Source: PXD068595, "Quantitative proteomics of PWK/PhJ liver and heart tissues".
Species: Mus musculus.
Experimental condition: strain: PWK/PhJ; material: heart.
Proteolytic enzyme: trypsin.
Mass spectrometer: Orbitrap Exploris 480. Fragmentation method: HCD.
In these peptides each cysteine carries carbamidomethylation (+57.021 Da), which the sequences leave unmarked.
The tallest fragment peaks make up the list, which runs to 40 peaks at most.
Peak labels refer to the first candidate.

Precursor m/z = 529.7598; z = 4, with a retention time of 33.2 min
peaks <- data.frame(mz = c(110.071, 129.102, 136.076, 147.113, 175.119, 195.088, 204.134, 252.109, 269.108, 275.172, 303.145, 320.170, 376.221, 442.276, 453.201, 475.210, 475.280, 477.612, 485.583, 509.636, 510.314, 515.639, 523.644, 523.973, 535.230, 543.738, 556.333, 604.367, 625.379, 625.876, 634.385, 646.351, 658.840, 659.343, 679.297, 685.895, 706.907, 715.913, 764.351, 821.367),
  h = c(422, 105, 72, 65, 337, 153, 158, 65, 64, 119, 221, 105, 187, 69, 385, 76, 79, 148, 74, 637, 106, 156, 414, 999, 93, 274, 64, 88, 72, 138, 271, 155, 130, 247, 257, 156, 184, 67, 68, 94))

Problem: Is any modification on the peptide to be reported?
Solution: No, none to report.

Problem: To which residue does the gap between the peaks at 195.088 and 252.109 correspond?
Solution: Spacing 57.021 -> glycine (G), residue mass 57.021.

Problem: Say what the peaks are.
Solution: y1 +K 147.113, y2 +G 204.134, y3 +A 275.172, y4 +T 376.221, y7 +GNV 646.351, b2 +HG 195.088, b3 +G 252.109, b6 +PAD 535.230, b9^2 +EER 475.210, b10^2 +H 543.738, b13^2 +VGD 679.297, b13^3 453.201, b15^2 +LG 764.351, b16^2 +N 821.367, y1-H2O 129.102, imm H 110.071

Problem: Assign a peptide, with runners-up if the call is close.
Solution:
1. HGGPADEERHVGDLGNVTAGK 0.99

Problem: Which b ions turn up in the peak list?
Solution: b2, b3, b6, b9, b10, b13, b15 and b16.

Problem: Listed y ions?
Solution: y1, y2, y3, y4 and y7.